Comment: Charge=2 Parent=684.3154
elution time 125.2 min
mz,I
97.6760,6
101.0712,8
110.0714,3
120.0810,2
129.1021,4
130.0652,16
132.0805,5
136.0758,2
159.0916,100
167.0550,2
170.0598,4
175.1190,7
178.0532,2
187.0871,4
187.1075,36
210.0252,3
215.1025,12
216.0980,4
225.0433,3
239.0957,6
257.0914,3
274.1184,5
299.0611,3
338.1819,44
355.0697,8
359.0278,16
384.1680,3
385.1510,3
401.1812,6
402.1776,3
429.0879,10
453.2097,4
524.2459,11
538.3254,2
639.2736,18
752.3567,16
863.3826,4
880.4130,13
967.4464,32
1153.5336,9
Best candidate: DVWSQIDADYR
Match confidence: near certain
Formula: C60H86N16O21
Theoretical neutral mass: 1366.6153 Da
Mass error: +0.7 ppm
Protein match: Trichohyalin (LtaPh_2210000, A0A640KG94)
Position in protein: 112-122
Taxon: Leishmania tarentolae
Peaks accounted for:
175.12,y1+
338.18,y2+
453.21,y3+
524.25,y4+
639.27,y5+
752.36,y6+
880.41,y7+
967.45,y8+
1153.53,y9+
215.10,b2+
401.18,b3+
863.38,y7-NH3+
187.11,a2+
216.10,internal-SQ
274.12,internal-WS
384.17,internal-WSQ-H2O
402.18,internal-WSQ
101.07,imm Q
136.08,imm Y
159.09,imm W

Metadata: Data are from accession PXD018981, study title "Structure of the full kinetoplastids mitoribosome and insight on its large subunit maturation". The study's record names Leishmania tarentolae and Trypanosoma cruzi cruzi. The proteins underwent trypsin digestion. For these measurements the instrument was Q Exactive and fragmentation was done by HCD.